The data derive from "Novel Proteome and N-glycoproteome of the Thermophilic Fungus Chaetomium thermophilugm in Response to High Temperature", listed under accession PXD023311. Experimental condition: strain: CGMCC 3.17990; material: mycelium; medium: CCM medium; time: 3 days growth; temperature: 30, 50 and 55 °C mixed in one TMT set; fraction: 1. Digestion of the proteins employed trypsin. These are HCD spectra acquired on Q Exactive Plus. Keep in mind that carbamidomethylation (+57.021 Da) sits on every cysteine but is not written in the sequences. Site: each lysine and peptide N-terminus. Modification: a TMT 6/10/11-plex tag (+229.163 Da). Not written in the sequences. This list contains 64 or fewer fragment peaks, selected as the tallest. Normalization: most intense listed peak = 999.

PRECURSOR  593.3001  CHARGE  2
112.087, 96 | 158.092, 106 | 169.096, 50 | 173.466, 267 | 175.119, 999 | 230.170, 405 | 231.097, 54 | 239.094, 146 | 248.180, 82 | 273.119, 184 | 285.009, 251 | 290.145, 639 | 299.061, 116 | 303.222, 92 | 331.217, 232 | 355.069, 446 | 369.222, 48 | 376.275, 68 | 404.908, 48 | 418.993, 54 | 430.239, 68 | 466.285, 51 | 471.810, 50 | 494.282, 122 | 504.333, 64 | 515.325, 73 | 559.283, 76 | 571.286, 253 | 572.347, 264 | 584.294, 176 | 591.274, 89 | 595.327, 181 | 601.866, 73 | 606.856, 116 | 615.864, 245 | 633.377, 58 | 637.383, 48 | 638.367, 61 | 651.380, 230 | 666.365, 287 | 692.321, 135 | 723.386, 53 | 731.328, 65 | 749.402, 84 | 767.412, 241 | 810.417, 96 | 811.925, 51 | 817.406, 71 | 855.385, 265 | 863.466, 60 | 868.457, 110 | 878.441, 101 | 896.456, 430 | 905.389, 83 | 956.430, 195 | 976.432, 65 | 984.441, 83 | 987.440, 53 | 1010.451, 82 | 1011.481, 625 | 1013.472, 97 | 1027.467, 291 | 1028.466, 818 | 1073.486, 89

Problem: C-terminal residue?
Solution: R (arginine).

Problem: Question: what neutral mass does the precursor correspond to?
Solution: 1184.586 Da, i.e. (m/z − 1.00728) × 2.

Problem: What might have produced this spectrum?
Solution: {"TYTATEDR": 0.99}

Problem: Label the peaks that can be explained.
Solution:
175.119	y1
290.145	y2
591.274	y5
692.321	y6
855.385	y7
331.217	b1
494.282	b2
595.327	b3
666.365	b4
767.412	b5
896.456	b6
1011.481	b7
158.092	y1-NH3
273.119	y2-NH3
749.402	b5-H2O
878.441	b6-H2O
303.222	a1
466.285	a2
638.367	a4
868.457	a6
584.294	p-H2O 2+
231.097	internal TE
112.087	immonium R-NH3
230.170	cleaved tag

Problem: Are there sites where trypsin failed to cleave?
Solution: Count: 0.

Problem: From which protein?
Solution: Rhodanese domain-containing protein (CTHT_0072010, G0SFT0, Chaetomium thermophilum), residues 192 to 199.

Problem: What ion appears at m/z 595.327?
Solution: The ion b3 accounts for m/z 595.327: the first 3 residues (TYT), charge 1+.